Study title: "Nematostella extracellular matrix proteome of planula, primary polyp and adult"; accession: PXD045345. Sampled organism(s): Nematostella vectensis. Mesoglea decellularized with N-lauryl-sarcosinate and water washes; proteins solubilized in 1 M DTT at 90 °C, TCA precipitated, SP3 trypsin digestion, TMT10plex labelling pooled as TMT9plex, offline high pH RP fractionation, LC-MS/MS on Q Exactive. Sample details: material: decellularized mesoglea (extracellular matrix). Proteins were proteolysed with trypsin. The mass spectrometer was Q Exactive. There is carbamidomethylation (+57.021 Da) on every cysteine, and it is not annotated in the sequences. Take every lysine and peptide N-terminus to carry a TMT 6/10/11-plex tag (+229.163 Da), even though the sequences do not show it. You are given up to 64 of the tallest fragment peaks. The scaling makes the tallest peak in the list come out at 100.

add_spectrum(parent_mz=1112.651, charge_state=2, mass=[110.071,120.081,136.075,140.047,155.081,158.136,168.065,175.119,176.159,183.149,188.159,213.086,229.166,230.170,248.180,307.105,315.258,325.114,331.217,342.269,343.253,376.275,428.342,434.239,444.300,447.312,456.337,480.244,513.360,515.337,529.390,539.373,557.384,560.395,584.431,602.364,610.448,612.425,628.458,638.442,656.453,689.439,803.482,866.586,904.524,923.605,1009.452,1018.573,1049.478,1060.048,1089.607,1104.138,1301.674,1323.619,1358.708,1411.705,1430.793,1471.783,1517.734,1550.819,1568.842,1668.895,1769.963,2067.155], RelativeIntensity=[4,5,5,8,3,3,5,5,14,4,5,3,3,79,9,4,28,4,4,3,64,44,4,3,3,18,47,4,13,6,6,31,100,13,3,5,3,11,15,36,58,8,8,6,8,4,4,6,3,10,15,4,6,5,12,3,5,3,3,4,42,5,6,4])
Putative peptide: IITVPLGPDANTNELAK
Confidence: high, 99%
Theoretical neutral mass: 2223.2880 Da
Explained intensity: 78%
Bonds covered: 15 of 16
Protein's organism: Nematostella vectensis
Residues the ladder does not order: P8-D9
Marked peaks:
| m/z | ion |
|---|---|
| 557.384 | b3 |
| 230.170 | cleaved tag |
| 343.253 | b1 |
| 656.453 | b4 |
| 456.337 | b2 |
| 376.275 | y1 |
| 1568.842 | y13 |
| 638.442 | b4-H2O |
| 539.373 | b3-H2O |
| 315.258 | a1 |
| 447.312 | y2 |
| 628.458 | a4 |
| 1089.607 | y8 |
| 560.395 | y3 |
| 1358.708 | y11 |
| 689.439 | y4 |
| 803.482 | y5 |
| 904.524 | y6 |
| 1018.573 | y7 |
| 529.390 | a3 |
| 866.586 | b6 |
| 428.342 | a2 |
| 480.244 | internal PLGPD |
| 1550.819 | y13-H2O |
| 1104.138 | p-NH3^2+ |
| 923.605 | b7 |
| 1471.783 | y12 |
| 213.086 | internal PD |
| 155.081 | internal GP |